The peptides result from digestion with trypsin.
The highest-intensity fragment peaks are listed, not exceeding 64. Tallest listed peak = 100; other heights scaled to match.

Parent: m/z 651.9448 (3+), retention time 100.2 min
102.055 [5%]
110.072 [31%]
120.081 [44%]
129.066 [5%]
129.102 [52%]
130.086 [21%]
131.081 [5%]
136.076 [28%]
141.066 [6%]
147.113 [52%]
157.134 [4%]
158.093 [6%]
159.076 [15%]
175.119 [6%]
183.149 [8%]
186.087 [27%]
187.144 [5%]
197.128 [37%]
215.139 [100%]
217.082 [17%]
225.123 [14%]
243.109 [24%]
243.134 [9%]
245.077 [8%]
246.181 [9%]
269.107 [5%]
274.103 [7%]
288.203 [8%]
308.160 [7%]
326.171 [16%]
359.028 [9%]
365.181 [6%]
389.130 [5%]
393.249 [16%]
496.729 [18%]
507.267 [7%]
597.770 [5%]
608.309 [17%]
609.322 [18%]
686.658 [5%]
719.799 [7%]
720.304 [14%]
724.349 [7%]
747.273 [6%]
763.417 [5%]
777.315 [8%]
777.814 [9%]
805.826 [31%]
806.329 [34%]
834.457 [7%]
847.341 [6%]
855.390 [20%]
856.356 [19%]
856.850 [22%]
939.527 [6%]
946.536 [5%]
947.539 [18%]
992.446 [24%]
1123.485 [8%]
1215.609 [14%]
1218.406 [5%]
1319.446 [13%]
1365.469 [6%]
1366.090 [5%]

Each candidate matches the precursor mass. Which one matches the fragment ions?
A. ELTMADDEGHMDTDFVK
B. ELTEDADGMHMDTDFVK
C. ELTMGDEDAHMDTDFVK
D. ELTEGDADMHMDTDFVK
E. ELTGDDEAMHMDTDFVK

Select E (ELTGDDEAMHMDTDFVK). Ion types: b and y; matched: 12 for A, 13 for B, 12 for C, 13 for D and 16 for E.

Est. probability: 0.99
Explained peaks: 102.055 is a1 | 110.072 is imm(H) | 120.081 is imm(F) | 129.102 is y1-H2O | 130.086 is y1-NH3 | 131.081 is internal TG-CO | 141.066 is internal TG-H2O | 147.113 is y1 | 159.076 is internal TG | 197.128 is y3++ | 215.139 is a2 | 217.082 is internal DT | 225.123 is b2-H2O | 243.134 is b2 | 245.077 is internal DE | 246.181 is y2 | 269.107 is internal MH | 274.103 is internal TGD | 326.171 is b3-H2O | 389.130 is internal TGDD | 393.249 is y3 | 496.729 is y8++ | 597.770 is y10++ | 609.322 is y5 | 719.799 is y12++ | 724.349 is y6 | 777.315 is y13++ | 777.814 is y13++ M+1 | 805.826 is y14++ | 806.329 is y14++ M+1 | 847.341 is y15-H2O++ | 855.390 is y7 | 856.356 is y15++ | 992.446 is y8 | 1123.485 is y9